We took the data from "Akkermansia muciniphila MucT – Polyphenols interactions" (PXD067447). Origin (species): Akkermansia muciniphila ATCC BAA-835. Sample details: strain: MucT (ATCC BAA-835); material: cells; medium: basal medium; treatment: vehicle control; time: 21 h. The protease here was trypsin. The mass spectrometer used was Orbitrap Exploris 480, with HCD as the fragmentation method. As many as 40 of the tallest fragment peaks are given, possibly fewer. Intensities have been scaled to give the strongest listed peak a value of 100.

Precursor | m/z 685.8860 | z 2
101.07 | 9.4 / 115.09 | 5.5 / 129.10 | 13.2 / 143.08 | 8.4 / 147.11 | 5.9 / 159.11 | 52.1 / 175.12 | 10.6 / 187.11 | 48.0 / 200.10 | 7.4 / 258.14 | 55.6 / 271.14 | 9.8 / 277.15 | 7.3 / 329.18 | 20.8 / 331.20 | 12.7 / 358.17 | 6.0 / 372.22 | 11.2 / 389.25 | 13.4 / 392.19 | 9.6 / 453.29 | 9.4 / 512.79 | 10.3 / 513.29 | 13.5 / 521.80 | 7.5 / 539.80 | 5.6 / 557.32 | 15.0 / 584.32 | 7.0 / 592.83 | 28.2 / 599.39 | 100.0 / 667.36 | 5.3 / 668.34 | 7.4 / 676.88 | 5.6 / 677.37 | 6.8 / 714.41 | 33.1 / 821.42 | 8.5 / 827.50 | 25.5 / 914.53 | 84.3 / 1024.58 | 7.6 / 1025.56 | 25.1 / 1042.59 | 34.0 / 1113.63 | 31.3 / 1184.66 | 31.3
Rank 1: SVAAQSIDPLGGKK
Certainty: confident, 99%
Mods: none | Molecular formula: C59H103N17O20 | Calculated monoisotopic mass: 1369.7565 Da | Precursor error: +0.7 ppm | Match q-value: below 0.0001 | Observed mass: 1369.757 Da
Fragment annotation:
599.39,y(6)
914.53,y(9)
258.14,b(3)
159.11,a(2)
187.11,b(2)
1042.59,y(10)
714.41,y(7)
1113.63,y(11)
1184.66,y(12)
592.83,y(12)++
827.50,y(8)
1025.56,y(10)-NH3
329.18,b(4)
557.32,y(11)++
513.29,y(10)-NH3++
389.25,y(4)
129.10,y(1)-H2O
372.22,y(4)-NH3
512.79,y(10)-H2O++
271.14,AAQ internal
101.07,immonium Q
143.08,AA internal
1024.58,y(10)-H2O
521.80,y(10)++
200.10,AQ internal
584.32,y(12)-NH3++
677.37,precursor-NH3++
358.17,AAQS internal
147.11,y(1)
676.88,precursor-H2O++
115.09,AA-CO internal